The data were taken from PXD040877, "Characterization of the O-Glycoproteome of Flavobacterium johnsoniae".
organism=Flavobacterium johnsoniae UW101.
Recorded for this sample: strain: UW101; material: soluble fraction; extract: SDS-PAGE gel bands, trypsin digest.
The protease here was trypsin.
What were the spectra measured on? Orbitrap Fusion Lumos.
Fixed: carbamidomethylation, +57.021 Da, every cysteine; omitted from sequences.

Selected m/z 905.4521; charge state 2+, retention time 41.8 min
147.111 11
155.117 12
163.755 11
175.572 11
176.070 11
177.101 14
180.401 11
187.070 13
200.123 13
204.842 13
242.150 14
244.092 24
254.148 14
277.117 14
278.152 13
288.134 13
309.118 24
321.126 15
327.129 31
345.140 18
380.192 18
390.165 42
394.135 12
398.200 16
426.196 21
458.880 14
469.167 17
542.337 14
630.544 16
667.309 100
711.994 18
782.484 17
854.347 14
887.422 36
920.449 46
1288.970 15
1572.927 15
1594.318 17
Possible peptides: {"ENTVFVSLPGVPYEMK": "90%"}
Cleavages seen: 6 of 15 | Neutral mass: 1808.890 Da
What each peak is: 147.111 y1, 244.092 b2, 254.148 internal PGV, 278.152 y2, 327.129 b3-H2O, 345.140 b3, 390.165 y3-NH3, 426.196 b4-H2O, 667.309 y5, 920.449 y8